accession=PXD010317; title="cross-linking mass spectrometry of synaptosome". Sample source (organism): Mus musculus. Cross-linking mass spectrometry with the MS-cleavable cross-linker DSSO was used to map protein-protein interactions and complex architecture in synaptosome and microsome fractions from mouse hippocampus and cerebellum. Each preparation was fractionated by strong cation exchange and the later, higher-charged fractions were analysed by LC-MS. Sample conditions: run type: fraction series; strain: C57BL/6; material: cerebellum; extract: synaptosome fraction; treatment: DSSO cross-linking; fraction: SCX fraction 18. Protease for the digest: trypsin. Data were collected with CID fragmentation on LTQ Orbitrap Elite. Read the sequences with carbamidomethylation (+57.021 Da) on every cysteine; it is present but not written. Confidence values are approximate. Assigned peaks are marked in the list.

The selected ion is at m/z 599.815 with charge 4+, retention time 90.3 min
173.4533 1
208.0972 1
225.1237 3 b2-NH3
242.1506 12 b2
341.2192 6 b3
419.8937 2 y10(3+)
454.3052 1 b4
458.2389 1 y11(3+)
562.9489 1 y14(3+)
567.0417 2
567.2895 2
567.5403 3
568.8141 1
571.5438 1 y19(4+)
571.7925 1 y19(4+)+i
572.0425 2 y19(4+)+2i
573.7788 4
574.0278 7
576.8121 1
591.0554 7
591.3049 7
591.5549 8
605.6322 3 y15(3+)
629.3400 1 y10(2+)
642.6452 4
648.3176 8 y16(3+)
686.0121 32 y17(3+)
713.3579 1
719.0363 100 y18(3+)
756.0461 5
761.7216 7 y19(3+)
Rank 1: IQVLQQQADDAEERAERLQR
Estimated probability: 90%
Elemental formula: C98H166N34O36; Explained intensity: 78%; Cleavages seen: 8 of 19; Order not shown by the fragments: Q7-D9, A11-R20